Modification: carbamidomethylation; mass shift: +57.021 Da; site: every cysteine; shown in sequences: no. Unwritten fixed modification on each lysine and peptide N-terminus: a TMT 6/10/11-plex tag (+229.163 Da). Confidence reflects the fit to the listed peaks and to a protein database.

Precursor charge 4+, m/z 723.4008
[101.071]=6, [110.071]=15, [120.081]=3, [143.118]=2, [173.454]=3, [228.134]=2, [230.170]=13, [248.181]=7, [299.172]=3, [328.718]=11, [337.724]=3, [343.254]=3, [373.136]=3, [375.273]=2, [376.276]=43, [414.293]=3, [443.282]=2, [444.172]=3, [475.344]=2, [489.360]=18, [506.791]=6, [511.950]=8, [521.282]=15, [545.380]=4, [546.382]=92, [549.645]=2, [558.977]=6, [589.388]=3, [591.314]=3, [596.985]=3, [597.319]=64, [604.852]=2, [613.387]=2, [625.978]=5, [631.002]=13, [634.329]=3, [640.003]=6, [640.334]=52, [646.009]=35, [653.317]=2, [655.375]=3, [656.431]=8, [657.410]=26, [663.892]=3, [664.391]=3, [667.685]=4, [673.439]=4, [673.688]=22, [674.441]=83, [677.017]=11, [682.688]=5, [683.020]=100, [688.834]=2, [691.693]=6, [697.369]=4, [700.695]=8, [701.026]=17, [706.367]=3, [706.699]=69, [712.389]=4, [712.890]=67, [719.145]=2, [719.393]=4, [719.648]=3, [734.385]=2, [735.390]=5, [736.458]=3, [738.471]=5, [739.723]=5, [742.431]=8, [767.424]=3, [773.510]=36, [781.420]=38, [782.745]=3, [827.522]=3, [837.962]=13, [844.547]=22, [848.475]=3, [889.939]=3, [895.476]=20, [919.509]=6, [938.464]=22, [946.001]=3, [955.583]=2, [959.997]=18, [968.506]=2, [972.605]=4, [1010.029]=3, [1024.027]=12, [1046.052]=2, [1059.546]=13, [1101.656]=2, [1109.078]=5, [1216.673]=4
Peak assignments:
376.276	y1 +K
489.360	y2 +L
546.382	y3 +G
674.441	y4 +Q
337.724	y4++
773.510	y5 +V
844.547	y6 +A
972.605	y7 +Q
1101.656	y8 +E
1216.673	y9 +D
343.254	b1 +L
414.293	b2 +A
613.387	b4 +AQ
742.431	b5 +E
506.791	b7++ +NR
604.852	b9++ +PV
655.375	b10++ +T
712.890	b11++ +D
781.420	b12++ +H
521.282	b12+++
837.962	b13++ +L
558.977	b13+++
895.476	b14++ +D
597.319	b14+++
959.997	b15++ +E
640.334	b15+++
1024.027	b16++ +Q
683.020	b16+++
1059.546	b17++ +A
706.699	b17+++
1109.078	b18++ +V
739.723	b18+++
656.431	y4-H2O
657.410	y4-NH3
827.522	y6-NH3
955.583	y7-NH3
719.145	p-NH3++++
228.134	int. VQ
299.172	int. QAV
373.136	int. DEQ
444.172	int. DEQA
101.071	Q immonium
110.071	H immonium
230.170	whole tag
719.393	p-NH3++++ M+1
719.648	p-NH3++++ M+2
Top hit: LAAQENRPVTDHLDEQAVQGLK - secure
PTMs: only the fixed ones; Molecular formula: C119[13C]8H210N34[15N]2O40; Theoretical neutral mass: 2889.5714 Da; Cleavages seen: 18 of 21; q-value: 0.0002; Protein: Tubulin-specific chaperone D (TBCD, Q9BTW9); Position in protein: 635-656; Neutral mass: 2889.574 Da; Residues whose order the peaks leave open: A3-Q4, N6-R7, P8-V9

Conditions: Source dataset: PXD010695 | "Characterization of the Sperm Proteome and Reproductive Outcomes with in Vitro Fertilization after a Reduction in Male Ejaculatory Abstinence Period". The sample is from Homo sapiens. Conditions of this sample: material: sperm from semen; clinical group: normal. Digestion was done with trypsin. Instrument = Orbitrap Fusion; fragmentation = HCD.